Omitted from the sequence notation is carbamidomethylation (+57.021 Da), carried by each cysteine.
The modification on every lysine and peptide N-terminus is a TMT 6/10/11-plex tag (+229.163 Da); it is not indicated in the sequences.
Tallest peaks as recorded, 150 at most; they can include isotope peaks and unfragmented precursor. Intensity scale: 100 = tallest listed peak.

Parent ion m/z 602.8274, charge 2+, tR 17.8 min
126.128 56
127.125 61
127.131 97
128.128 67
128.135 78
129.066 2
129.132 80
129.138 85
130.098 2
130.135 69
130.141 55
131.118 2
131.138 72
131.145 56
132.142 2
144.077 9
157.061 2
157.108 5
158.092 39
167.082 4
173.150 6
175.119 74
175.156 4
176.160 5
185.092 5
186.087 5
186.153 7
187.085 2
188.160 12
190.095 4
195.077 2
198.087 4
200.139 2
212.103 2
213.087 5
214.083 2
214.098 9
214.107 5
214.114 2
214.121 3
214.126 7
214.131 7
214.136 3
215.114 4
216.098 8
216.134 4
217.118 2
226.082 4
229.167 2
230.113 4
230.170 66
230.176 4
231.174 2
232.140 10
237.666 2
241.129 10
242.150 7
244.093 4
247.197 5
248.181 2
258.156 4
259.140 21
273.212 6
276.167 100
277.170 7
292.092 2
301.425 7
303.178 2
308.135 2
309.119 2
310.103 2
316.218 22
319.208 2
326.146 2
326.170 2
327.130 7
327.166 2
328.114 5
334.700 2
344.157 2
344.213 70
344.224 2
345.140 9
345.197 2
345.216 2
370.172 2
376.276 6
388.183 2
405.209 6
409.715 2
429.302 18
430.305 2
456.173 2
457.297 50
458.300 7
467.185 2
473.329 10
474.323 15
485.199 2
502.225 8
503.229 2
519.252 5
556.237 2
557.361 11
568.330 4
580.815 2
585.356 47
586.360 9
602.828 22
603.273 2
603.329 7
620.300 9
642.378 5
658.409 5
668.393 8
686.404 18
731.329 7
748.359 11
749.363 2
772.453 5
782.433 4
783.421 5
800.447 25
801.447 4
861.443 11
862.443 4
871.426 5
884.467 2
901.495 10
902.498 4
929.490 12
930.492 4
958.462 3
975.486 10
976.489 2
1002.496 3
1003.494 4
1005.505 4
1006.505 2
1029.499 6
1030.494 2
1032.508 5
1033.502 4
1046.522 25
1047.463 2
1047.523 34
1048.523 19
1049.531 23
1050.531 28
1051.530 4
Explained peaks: 175.119 = y1 +R | 276.167 = y2 +T | 405.209 = y3 +E | 519.252 = y4 +N | 620.300 = y5 +T | 748.359 = y6 +Q | 861.443 = y7 +L | 344.213 = b1 +N | 457.297 = b2 +L | 585.356 = b3 +Q | 686.404 = b4 +T | 800.447 = b5 +N | 929.490 = b6 +E | 157.108 = y1-H2O | 158.092 = y1-NH3 | 258.156 = y2-H2O | 259.140 = y2-NH3 | 388.183 = y3-NH3 | 502.225 = y4-NH3 | 731.329 = y6-NH3 | 568.330 = b3-NH3 | 668.393 = b4-H2O | 782.433 = b5-H2O | 783.421 = b5-NH3 | 316.218 = a1 | 429.302 = a2 | 557.361 = a3 | 658.409 = a4 | 772.453 = a5 | 901.495 = a6 | 602.828 = parent++ | 198.087 = int. TN-H2O | 212.103 = int. QT-H2O | 216.098 = int. TN | 226.082 = int. NE-H2O | 230.113 = int. QT | 242.150 = int. LQ | 244.093 = int. NE | 326.146 = int. QTN-H2O | 327.130 = int. TNE-H2O | 344.157 = int. QTN | 345.140 = int. TNE | 230.170 = tag ion | 126.128 = reporter | 127.125 = reporter | 127.131 = reporter | 128.128 = reporter | 128.135 = reporter | 129.132 = reporter | 129.138 = reporter | 130.135 = reporter | 130.141 = reporter | 131.138 = reporter | 131.145 = reporter | 132.142 = reporter M+1 | 231.174 = tag ion M+1 | 277.170 = y2 M+1 | 430.305 = a2 M+1 | 458.300 = b2 M+1 | 503.229 = y4-NH3 M+1 | 586.360 = b3 M+1 | 603.329 = parent++ M+1 | 749.363 = y6 M+1 | 801.447 = b5 M+1 | 862.443 = y7 M+1 | 902.498 = a6 M+1 | 930.492 = b6 M+1
Peptide call: NLQTNETR
Assignment confidence: very high
Mods: only the fixed ones | Chemical formula: C46[13C]4H86N15[15N]O18 | Calculated mass: 1203.6411 Da | Precursor error: -0.7 ppm | Cleavages seen: 7 of 7 | From protein: Receptor-type tyrosine-protein phosphatase N2 (Ptprn2, P80560)

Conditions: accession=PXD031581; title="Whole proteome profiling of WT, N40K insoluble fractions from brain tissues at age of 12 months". Taxon: Mus musculus. The sample: run type: fraction series; material: hippocampus; time: 12 months of age; extract: RIPA-insoluble fraction (8 M urea, 2% SDS); tmt mix: wild type and N40K transgenic; fraction: 30. Proteins were subjected to digestion with trypsin. Note that the data were acquired on Q Exactive HF with HCD fragmentation.